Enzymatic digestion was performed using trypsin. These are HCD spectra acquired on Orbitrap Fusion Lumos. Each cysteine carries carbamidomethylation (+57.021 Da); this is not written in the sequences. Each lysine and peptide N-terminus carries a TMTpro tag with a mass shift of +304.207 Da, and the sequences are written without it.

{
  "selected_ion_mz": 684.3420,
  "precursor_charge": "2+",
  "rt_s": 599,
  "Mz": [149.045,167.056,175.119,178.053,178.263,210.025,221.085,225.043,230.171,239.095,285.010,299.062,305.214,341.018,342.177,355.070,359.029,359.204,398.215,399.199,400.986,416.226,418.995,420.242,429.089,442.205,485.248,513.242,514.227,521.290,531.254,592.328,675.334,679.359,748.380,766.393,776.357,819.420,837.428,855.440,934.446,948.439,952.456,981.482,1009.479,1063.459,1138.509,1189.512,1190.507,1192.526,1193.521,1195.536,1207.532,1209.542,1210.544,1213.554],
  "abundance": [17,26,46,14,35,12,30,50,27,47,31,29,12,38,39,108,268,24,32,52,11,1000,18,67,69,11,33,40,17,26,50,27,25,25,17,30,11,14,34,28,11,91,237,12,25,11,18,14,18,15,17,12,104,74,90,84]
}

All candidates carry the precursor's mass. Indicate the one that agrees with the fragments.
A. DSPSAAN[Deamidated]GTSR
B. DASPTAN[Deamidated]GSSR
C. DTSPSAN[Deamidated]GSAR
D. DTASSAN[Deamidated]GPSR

D, peptide DTASSAN[Deamidated]GPSR. Counting the matched b and y ions gives 3 for A, 3 for B, 4 for C and 14 for D.

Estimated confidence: 0.99
Identified fragments:
ion	m/z
y1	175.119
cleaved tag	305.214
y3-NH3	342.177
y3	359.204
y4-H2O	398.215
y4-NH3	399.199
y4	416.226
b1	420.242
y5-H2O	513.242
y5-NH3	514.227
b2	521.290
y5	531.254
b3	592.328
prec-H2O 2+	675.334
b4	679.359
b5-H2O	748.380
b5	766.393
y8	776.357
b6-H2O	819.420
b6	837.428
b7-H2O	934.446
y10	948.439
b7	952.456
a8	981.482
b8	1009.479